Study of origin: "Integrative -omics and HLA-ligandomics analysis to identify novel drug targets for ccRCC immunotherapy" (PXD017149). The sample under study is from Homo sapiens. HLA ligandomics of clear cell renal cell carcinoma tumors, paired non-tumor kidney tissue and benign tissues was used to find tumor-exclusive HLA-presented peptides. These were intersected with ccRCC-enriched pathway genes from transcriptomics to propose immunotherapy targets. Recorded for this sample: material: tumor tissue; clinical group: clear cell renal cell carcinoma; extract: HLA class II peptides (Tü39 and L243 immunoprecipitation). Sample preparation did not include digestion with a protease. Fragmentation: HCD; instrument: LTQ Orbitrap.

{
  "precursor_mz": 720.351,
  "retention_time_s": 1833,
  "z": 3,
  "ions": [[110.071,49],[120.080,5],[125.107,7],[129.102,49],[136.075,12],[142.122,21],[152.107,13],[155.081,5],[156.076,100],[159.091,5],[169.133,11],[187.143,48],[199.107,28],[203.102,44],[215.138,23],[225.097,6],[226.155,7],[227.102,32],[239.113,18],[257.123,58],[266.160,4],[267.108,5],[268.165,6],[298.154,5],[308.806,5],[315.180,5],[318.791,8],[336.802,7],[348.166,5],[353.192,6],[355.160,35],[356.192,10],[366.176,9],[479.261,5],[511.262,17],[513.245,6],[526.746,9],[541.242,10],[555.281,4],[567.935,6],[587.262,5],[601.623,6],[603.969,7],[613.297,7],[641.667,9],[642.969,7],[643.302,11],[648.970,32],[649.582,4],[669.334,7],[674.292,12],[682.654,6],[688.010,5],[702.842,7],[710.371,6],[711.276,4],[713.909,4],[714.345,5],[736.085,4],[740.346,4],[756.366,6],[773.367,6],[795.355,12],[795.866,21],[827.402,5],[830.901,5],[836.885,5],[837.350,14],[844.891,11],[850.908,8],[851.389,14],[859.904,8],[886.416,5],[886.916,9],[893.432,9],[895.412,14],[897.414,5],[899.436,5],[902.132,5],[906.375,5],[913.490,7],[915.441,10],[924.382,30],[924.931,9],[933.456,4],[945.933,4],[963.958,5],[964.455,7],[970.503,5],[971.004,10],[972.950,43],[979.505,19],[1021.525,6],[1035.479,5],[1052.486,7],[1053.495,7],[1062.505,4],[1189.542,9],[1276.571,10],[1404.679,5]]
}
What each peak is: 156.076 -> y1; 257.123 -> y2; 356.192 -> y3; 587.262 -> y5; 674.292 -> y6; 837.350 -> y7; 924.382 -> y8; 1052.486 -> y9; 526.746 -> y9^2; 1189.542 -> y10; 1276.571 -> y11; 1404.679 -> y12; 702.842 -> y12^2; 795.866 -> y13^2; 859.904 -> y14^2; 972.950 -> y16^2; 648.970 -> y16^3; 682.654 -> y17^3; 215.138 -> b2; 970.503 -> b8; 239.113 -> y2-H2O; 906.375 -> y8-H2O; 850.908 -> y14-H2O^2; 851.389 -> y14-NH3^2; 915.441 -> y15-H2O^2; 963.958 -> y16-H2O^2; 964.455 -> y16-NH3^2; 893.432 -> b15-H2O^2; 187.143 -> a2; 714.345 -> precursor-H2O^3; 199.107 -> int TP; 225.097 -> int SH; 227.102 -> int PE; 266.160 -> int HK; 315.180 -> int WK; 353.192 -> int KSH; 355.160 -> int PEQ; 541.242 -> int PEQW; 669.334 -> int PEQWK; 756.366 -> int PEQWKS; 110.071 -> imm. H; 136.075 -> imm. Y; 159.091 -> imm. W; 1053.495 -> y9 13C
Top hit: LTPEQWKSHKSYSCQVTH
Assignment confidence: 99%
Lower-ranked matches: none
PTMs: none
Elemental formula: C95H143N27O29S
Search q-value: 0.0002
Protein: Immunoglobulin lambda constant 3 (IGLC3, P0DOY3)
Protein positions: 74-91
Species: Homo sapiens
Order not fixed by the main ion series: P3-E4, C14-Q15